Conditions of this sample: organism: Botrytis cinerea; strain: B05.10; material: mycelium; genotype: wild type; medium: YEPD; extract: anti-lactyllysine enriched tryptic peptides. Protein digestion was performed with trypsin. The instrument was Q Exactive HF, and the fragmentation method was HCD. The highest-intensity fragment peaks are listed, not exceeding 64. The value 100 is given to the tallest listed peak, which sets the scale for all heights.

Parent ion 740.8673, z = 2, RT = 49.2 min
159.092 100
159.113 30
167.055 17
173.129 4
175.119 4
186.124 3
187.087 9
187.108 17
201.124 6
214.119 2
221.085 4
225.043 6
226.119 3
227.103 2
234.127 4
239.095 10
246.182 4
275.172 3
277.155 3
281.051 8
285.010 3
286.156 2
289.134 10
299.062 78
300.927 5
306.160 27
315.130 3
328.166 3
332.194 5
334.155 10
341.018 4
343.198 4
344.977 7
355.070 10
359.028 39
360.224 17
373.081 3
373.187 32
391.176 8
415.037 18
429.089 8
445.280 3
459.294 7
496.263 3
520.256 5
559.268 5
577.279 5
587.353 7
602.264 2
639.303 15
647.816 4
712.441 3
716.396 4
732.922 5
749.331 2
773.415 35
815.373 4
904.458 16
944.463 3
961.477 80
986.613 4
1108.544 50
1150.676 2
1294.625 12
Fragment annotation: 246.182 y2 +VK | 360.224 y3 +N | 459.294 y4 +V | 587.353 y5 +Q | 716.396 y6 +E | 773.415 y7 +G | 904.458 y8 +M | 961.477 y9 +G | 1108.544 y10 +F | 1294.625 y11 +W | 647.816 y11 2+ | 187.108 b2 +SV | 373.187 b3 +W | 520.256 b4 +F | 577.279 b5 +G | 343.198 y3-NH3 | 639.303 y11-NH3 2+ | 559.268 b5-H2O | 159.113 a2 | 186.124 internal VN-CO | 214.119 internal VN | 286.156 internal VW | 306.160 internal WF-CO | 315.130 internal GEQ | 334.155 internal WF | 391.176 internal WFG | 159.092 imm. W
Proposed peptide: SVWFGMGEQVNVK 99%
Modified residues: none; Formula: C67H101N17O19S; Calculated mass: 1479.7180 Da; Order not shown by the fragments: S1-V2, V12-K13